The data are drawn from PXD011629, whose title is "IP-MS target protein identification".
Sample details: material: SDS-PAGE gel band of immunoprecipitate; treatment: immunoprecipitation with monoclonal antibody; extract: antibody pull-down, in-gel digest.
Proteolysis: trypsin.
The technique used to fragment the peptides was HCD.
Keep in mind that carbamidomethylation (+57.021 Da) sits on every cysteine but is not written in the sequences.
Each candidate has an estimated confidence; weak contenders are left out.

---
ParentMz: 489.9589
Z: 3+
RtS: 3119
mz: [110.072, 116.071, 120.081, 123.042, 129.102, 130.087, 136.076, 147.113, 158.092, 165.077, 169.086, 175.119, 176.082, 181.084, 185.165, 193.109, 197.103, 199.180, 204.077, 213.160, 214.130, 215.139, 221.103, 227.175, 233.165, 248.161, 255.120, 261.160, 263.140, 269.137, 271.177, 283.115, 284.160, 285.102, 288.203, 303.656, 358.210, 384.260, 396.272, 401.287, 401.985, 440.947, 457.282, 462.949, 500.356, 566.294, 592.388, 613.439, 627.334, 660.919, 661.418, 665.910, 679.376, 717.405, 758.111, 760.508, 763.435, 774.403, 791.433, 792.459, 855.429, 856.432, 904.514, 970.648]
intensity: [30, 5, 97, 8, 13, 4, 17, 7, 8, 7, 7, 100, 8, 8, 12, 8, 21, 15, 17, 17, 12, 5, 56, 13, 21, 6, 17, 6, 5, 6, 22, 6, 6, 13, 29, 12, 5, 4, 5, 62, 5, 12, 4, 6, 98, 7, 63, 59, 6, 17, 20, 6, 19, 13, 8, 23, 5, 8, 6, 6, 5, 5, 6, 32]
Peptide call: M[+15.9949]HGRPLFLVLIR (secure, 99%)
PTMs: oxidation on M1
Chemical formula: C68H114N20O14S
Calculated mass: 1466.8544 Da
Precursor error: +0.3 ppm
Matched intensity: 75%
Source protein: Phosphorylase b kinase regulatory subunit beta (PHKB, Q93100)
Residues: 611-622
Protein's organism: Homo sapiens
Precursor neutral mass: 1466.855 Da
Explained peaks:
mz,ion
175.119,y1 +R
288.203,y2 +I
401.287,y3 +L
500.356,y4 +V
613.439,y5 +L
760.508,y6 +F
970.648,y8 +PL
592.388,y10 2+ +GR
660.919,y11 2+ +H
440.947,y11 3+
285.102,b2 +M[+15.9949]H
855.429,b7
158.092,y1-NH3
271.177,y2-NH3
384.260,y3-NH3
221.103,b2-CH4SO
791.433,b7-CH4SO
904.514,b8-CH4SO
185.165,LV-CO internal
199.180,LI-CO internal
213.160,LV internal
214.130,GR internal
227.175,LI internal
233.165,LF-CO internal
261.160,LF internal
358.210,PLF internal
110.072,imm H
120.081,imm F
661.418,y11 2+ iso1
856.432,b7 iso1